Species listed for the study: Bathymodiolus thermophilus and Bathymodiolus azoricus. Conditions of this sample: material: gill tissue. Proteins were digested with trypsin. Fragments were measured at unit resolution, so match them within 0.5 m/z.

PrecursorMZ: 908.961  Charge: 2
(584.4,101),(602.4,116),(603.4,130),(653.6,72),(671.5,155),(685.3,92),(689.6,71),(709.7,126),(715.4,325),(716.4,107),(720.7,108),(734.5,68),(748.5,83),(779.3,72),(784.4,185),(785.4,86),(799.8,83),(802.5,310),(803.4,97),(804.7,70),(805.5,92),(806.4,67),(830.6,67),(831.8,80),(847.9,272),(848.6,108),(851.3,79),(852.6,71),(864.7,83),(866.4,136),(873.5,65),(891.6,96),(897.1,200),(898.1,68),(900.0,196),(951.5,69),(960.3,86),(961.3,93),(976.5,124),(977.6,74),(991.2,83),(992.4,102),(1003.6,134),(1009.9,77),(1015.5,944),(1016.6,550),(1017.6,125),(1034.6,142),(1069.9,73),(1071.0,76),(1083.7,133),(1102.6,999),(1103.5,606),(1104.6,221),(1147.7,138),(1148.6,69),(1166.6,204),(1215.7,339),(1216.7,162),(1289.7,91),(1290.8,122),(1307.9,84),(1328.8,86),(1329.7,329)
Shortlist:
1. MEVELLSPIAMEEGLR (prob. 99%)
Modified residues: none
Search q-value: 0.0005
Interpreted peaks: 1102.6 [y10], 1015.5 [y9], 1103.5 [y10 13C], 1016.6 [y9 13C], 1215.7 [y11], 715.4 [b6], 802.5 [b7], 900.0 [parent-H2O(2+)], 784.4 [b7-H2O], 1216.7 [y11 13C], 1083.7 [b10], 603.4 [y5], 602.4 [b5], 803.4 [b7 13C], 805.5 [y7], 1328.8 [y12], 785.4 [b7-H2O 13C], 734.5 [y6]